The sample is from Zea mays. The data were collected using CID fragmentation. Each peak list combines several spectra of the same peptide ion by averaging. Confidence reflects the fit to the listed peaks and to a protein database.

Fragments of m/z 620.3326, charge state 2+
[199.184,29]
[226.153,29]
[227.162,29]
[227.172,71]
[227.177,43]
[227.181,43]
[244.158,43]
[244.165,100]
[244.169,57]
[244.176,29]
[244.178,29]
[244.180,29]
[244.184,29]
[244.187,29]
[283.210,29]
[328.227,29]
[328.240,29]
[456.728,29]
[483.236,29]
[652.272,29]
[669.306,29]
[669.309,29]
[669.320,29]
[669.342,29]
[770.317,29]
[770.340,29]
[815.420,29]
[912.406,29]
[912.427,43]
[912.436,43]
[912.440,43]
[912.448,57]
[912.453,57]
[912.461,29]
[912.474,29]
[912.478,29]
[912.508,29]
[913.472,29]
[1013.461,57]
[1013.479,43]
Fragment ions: 199.184 -> a2; 226.153 -> y2-H2O; 227.177 -> b2; 244.165 -> y2; 328.227 -> b3; 456.728 -> y8 2+; 669.320 -> y6-NH3; 815.420 -> y7; 912.440 -> y8; 1013.479 -> y9
Best candidate: LLTPEQQADPK - 0.90
Chemical formula: C54H90N14O19; Explained intensity: 27%; Order not shown by the fragments: E5-D9, P10-K11